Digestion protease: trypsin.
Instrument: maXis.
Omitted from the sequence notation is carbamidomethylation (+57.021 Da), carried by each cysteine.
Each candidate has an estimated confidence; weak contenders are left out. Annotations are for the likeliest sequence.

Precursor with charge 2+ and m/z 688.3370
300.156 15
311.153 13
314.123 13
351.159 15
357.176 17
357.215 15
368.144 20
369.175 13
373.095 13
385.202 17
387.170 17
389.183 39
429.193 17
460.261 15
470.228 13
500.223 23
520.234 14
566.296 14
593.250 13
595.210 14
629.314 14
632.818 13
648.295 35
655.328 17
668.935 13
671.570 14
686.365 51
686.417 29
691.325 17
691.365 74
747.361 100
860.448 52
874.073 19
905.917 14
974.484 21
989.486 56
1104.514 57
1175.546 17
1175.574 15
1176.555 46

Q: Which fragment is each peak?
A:
y4	520.234
y5 +Q	648.295
y6 +V	747.361
y7 +I	860.448
y8 +E	989.486
y9 +D	1104.514
y10 +A	1175.546
b6	629.314
b4-18	369.175
internal LAD	300.156
internal VQE	357.176

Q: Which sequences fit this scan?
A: {"SLADEIVQEESR": 0.99}